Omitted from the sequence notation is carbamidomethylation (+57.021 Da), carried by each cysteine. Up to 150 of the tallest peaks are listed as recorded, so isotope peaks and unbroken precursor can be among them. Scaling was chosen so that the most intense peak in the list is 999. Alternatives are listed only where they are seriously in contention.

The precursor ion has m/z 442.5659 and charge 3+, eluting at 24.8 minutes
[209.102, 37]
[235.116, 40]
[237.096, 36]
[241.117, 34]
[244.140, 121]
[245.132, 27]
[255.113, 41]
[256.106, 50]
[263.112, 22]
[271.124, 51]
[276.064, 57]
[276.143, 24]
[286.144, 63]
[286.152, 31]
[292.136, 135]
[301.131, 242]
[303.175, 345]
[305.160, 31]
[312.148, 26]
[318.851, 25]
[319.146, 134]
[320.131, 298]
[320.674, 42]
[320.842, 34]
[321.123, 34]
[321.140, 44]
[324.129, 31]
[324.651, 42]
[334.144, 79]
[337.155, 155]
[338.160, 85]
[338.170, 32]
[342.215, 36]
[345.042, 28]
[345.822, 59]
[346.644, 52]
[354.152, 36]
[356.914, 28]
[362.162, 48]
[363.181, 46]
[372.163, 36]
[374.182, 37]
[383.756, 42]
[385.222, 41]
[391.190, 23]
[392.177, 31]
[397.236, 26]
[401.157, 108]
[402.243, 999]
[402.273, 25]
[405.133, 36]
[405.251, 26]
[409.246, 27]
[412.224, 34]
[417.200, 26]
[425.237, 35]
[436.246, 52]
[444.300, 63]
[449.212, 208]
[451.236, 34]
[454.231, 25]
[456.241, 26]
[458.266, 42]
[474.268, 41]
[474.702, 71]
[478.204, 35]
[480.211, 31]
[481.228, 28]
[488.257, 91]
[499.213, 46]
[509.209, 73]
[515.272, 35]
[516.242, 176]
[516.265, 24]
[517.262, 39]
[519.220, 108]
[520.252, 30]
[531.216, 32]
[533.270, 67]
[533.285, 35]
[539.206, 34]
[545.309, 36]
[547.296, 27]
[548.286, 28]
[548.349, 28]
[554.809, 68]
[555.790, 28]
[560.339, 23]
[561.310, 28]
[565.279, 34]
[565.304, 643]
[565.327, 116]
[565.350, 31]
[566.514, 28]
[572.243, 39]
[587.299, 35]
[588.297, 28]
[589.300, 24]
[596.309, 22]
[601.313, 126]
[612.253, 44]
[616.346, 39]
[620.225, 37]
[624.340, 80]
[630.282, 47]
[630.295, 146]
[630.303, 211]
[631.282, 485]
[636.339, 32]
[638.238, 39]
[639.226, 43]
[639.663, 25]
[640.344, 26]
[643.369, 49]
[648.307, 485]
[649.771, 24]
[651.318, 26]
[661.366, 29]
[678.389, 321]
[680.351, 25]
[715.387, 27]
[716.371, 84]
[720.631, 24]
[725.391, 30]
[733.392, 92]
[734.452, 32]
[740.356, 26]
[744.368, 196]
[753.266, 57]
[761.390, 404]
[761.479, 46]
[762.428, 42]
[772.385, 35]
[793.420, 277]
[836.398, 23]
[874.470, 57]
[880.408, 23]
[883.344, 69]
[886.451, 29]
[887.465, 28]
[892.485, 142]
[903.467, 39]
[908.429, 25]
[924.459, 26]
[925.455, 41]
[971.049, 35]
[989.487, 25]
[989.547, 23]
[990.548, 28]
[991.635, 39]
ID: QAHPVDLYVGAR (99%)
Mods: none
Mass error: -9.7 ppm
Intensity explained: 49%
Bonds covered: 6 of 11
Source protein: Xre-family transcriptional regulator (CCNA_02415, A0A0H3C9Q5)
Organism: Caulobacter vibrioides
Observed mass: 1324.676 Da
Peptide ends: one end was not made by the enzyme
Order not shown by the fragments: Q1-P4, G10-R12
Ion assignments:
- internal AH, 209.10
- internal HP, 235.12
- y3-NH3, 286.15
- y3, 303.18
- b3-H2O, 319.15
- b3-NH3, 320.13
- y4-NH3, 385.22
- internal DLY, 392.18
- y4, 402.24
- internal PVDL, 425.24
- internal HPVD, 449.21
- b5-H2O, 515.27
- b5, 533.29
- y5, 565.30
- internal PVDLY, 588.30
- b6-H2O, 630.30
- b6-NH3, 631.28
- b6, 648.31
- y6-NH3, 661.37
- y6, 678.39
- a7, 733.39
- b7-NH3, 744.37
- b7, 761.39
- y7, 793.42
- y8-H2O, 874.47
- y8, 892.49
- b8, 924.46

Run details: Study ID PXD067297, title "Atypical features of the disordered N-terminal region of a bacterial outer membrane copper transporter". Organism of origin: Caulobacter vibrioides NA1000. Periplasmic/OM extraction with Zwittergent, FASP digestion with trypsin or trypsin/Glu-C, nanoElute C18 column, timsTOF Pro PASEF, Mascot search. Recorded for this sample: strain: NA1000; medium: PYE. Proteolytic enzyme: trypsin. The instrument used was timsTOF Pro.